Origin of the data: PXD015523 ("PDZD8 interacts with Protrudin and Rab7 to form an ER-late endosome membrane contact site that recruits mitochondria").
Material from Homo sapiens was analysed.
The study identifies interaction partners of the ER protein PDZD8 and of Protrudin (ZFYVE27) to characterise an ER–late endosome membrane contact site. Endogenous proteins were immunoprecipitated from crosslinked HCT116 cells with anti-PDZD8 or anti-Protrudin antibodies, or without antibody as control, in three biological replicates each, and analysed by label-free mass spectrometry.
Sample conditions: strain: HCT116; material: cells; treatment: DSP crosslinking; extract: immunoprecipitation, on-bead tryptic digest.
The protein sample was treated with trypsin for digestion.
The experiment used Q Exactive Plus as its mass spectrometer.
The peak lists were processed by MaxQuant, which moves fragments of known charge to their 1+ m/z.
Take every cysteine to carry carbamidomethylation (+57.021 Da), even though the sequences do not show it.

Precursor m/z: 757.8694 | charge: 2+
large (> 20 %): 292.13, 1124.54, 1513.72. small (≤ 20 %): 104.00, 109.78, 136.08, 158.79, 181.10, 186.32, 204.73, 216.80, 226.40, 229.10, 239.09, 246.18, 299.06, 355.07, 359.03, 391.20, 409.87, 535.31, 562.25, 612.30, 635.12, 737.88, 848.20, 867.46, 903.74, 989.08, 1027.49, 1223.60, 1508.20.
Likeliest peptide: YQVPCQTQTYVK (90%)
Modifications: only the fixed ones
Formula: C67H103N17O21S
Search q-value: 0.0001
Species: Homo sapiens
Observed mass: 1513.724 Da
Interpreted peaks: {"136.08": "immonium Y", "246.18": "y2", "292.13": "b2", "391.20": "b3", "612.30": "y10^2", "867.46": "y7", "1027.49": "y8", "1124.54": "y9", "1223.60": "y10"}